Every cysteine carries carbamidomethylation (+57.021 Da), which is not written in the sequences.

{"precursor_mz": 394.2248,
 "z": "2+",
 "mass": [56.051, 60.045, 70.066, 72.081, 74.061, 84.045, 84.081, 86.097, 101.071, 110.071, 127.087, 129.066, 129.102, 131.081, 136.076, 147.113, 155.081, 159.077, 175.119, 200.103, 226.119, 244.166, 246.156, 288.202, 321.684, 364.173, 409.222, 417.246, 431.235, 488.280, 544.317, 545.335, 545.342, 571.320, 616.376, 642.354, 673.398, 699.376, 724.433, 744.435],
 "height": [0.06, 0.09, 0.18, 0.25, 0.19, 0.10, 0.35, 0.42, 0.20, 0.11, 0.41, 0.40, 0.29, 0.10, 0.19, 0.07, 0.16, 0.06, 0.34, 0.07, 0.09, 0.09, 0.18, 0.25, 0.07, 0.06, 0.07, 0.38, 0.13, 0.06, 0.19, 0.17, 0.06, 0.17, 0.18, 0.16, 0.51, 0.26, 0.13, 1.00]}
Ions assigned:
y1 +R: 175.119
y2 +I: 288.202
y3 +E: 417.246
b2 +AG: 129.066
b3 +A: 200.103
y4-NH3: 571.320
y5-NH3: 642.354
y5-NH3++: 321.684
y6-NH3: 699.376
a2: 101.071
Imm-E-H2O: 84.045
Imm-L/I: 86.097
Proposed peptide: AGAK(carb)EIR [tentative] or (carb)-AGAKEIR [doubtful]
The fragments leave the site open.

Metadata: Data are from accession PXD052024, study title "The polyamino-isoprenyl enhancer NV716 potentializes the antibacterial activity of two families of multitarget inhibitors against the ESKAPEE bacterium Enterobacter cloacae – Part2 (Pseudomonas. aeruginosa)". Species: Pseudomonas aeruginosa BWHPSA046. Sample conditions: strain: PAO1; material: total cell lysate; extract: streptavidin enrichment of desthiobiotin-clicked proteins. Digestion protease: trypsin. What were the spectra measured on? Q Exactive Plus. These are deconvoluted peaks, so an ion of higher charge, the precursor included, can appear at its 1+ m/z.